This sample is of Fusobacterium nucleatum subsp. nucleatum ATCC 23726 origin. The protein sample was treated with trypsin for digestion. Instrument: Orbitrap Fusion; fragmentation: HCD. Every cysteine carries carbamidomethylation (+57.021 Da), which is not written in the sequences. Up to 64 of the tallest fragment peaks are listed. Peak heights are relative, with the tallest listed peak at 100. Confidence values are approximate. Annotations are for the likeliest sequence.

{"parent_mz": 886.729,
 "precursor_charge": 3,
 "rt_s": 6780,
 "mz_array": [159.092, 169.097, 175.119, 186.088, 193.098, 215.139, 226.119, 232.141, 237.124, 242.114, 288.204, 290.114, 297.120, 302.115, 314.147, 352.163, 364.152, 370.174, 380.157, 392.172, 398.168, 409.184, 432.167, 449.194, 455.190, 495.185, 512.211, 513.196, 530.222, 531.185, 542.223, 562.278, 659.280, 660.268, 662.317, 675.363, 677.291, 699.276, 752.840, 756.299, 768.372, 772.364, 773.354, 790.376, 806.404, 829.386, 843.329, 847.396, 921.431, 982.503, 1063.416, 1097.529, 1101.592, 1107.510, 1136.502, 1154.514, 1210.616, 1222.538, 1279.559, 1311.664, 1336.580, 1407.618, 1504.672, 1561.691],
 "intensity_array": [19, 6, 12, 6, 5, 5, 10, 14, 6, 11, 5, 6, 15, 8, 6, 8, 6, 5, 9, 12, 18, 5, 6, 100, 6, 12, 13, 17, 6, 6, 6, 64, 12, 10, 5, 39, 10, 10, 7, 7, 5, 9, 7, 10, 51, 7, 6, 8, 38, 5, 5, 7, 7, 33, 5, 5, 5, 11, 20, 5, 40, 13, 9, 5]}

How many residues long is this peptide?
25 residues in total.

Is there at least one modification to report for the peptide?
No modifications to list.

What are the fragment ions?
{"175.119": "y1 +R", "232.141": "y2 +G", "392.172": "y3 +C", "449.194": "y4 +G", "562.278": "y5 +I", "675.363": "y6 +L", "806.404": "y7 +M", "921.431": "y8 +D", "1107.510": "y9 +W", "1222.538": "y10 +D", "1279.559": "y11 +G", "1336.580": "y12 +G", "1407.618": "y13 +A", "1504.672": "y14 +P", "752.840": "y14^2", "1561.691": "y15 +G", "186.088": "b2 +QG", "314.147": "b3 +Q", "530.222": "b5 +TD", "677.291": "b6 +F", "790.376": "b7 +I", "847.396": "b8 +G", "1154.514": "b11 +YSG", "432.167": "y4-NH3", "297.120": "b3-NH3", "398.168": "b4-NH3", "512.211": "b5-H2O", "513.196": "b5-NH3", "659.280": "b6-H2O", "660.268": "b6-NH3", "772.364": "b7-H2O", "773.354": "b7-NH3", "829.386": "b8-H2O", "1136.502": "b11-H2O", "169.097": "int PA", "226.119": "int GPA", "242.114": "int SGP", "302.115": "int DW", "364.152": "int TDF", "159.092": "imm(W)"}

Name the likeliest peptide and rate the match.
QGQTDFIGYSGPAGGDWDMLIGCGR
Chance of being right: 0.99

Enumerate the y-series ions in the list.
y1, y2, y3, y4, y5, y6, y7, y8, y9, y10, y11, y12, y13, y14 and y15.

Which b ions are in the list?
b2, b3, b5, b6, b7, b8 and b11.

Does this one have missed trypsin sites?
No site was missed.

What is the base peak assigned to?
You are looking at y4 at m/z 449.194, which corresponds to the last 4 residues (GCGR), charge 1+.